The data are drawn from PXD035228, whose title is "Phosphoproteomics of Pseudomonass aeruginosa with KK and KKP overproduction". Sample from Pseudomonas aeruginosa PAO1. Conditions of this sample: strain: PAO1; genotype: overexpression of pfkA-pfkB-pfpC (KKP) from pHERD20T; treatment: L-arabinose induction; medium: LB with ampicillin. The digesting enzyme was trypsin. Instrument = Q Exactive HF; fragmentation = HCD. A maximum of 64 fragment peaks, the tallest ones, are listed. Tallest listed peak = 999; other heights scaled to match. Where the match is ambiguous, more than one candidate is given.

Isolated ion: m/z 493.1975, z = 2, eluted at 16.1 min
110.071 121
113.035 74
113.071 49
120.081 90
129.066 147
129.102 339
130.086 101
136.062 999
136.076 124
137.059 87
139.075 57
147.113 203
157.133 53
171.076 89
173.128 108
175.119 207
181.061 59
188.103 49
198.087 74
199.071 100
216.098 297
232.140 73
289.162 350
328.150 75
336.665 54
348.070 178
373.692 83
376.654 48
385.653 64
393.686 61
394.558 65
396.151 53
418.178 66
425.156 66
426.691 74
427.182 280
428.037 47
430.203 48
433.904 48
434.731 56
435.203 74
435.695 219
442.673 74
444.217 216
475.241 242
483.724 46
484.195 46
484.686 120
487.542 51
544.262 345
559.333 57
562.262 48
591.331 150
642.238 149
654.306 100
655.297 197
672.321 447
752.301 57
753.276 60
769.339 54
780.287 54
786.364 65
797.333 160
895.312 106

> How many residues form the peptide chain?
Residues: 8.

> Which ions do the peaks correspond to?
| m/z | ion |
|---|---|
| 672.32 | y6-H3PO4 |
| 289.16 | y3 |
| 544.26 | y5-H3PO4 |
| 216.10 | b2 |
| 475.24 | y4 |
| 175.12 | y1 |
| 642.24 | y5 |
| 484.69 | precursor-NH3++ |
| 199.07 | b2-NH3 |
| 198.09 | b2-H2O |
| 442.67 | y7++ |
| 232.14 | y2 |
| 786.36 | y7-H3PO4 |
| 385.65 | y6++ |
| 393.69 | y7-H3PO4++ |
| 753.28 | y6-NH3 |
| 336.67 | y6-H3PO4++ |
| 188.10 | a2 |
| 484.20 | precursor-H2O++ |

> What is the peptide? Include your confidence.
TNQS[Phospho]WGGR
Reliability: firm

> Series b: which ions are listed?
b2.

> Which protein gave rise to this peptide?
Argininosuccinate lyase (argH, P50987), residues 6 to 13.